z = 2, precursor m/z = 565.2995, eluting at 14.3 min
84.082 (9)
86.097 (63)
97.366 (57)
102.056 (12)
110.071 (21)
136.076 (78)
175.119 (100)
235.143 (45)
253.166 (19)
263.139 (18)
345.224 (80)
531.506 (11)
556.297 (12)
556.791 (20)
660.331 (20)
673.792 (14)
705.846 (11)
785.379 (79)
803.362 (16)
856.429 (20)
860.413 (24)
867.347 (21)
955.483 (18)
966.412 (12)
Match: IRAEAEDAVR
Chance of being right: 99%
Chemical formula: C46H80N16O17; Calculated mass: 1128.5887 Da; Error: -3.8 ppm; Explained intensity: 57%; Neutral mass: 1128.584 Da; Order taken from the database: I1-R2, A3-E4, A5-D7, A8-V9
Fragment matches: 86.10 [L/I immonium], 102.06 [E immonium], 175.12 [y1], 253.17 [b2-NH3], 345.22 [y3], 556.30 [precursor-H2O++], 556.79 [precursor-NH3++], 660.33 [y6], 785.38 [b7], 860.41 [y8], 955.48 [b9]

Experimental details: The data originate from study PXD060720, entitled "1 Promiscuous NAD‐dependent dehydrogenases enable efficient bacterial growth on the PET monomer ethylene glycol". Biological source: Paracoccus denitrificans SD1. Sample details: material: cells. The digestion used trypsin. MS instrument: Orbitrap Exploris 480 | fragmentation: HCD.